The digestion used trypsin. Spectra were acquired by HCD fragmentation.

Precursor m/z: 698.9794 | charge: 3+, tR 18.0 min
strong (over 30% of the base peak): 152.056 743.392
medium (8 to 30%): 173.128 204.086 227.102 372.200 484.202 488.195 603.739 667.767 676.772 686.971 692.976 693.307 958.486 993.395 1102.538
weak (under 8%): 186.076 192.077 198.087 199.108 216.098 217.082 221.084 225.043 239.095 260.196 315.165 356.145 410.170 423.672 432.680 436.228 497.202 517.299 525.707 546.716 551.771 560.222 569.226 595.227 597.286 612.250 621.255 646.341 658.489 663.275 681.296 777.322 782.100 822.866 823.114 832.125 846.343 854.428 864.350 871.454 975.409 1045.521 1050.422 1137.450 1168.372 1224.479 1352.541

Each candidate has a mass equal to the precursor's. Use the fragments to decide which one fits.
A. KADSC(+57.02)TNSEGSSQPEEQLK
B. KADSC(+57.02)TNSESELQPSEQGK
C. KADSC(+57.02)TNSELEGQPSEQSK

Candidate A, KADSC(+57.02)TNSEGSSQPEEQLK.

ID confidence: 99%
Labelled peaks: {"y2 +LK": 260.196, "y4 +EQ": 517.299, "y5 +E": 646.341, "y6 +P": 743.392, "y6^2": 372.200, "y7 +Q": 871.454, "y7^2": 436.228, "y8 +S": 958.486, "y9 +S": 1045.521, "y10 +G": 1102.538, "y10^2": 551.771, "b3 +KAD": 315.165, "b6 +SC(+57.02)T": 663.275, "b7 +N": 777.322, "b8 +S": 864.350, "b8^2": 432.680, "b9 +E": 993.395, "b9^2": 497.202, "b10 +G": 1050.422, "b10^2": 525.707, "b11 +S": 1137.450, "b11^2": 569.226, "b12 +S": 1224.479, "b13 +Q": 1352.541, "b13^2": 676.772, "y7-17": 854.428, "y18-17^2": 975.409, "b8-18": 846.343, "b8-18^2": 423.672, "b9-18^2": 488.195, "b11-18^2": 560.222, "b12-18^2": 603.739, "b13-18^2": 667.767, "precursor-18^3": 692.976, "precursor-17^3": 693.307, "TN-18 internal": 198.087, "PE-28 internal": 199.108, "TN internal": 216.098, "SE internal": 217.082, "PE internal": 227.102, "PEE internal": 356.145, "QPEE internal": 484.202, "PEEQL internal": 597.286}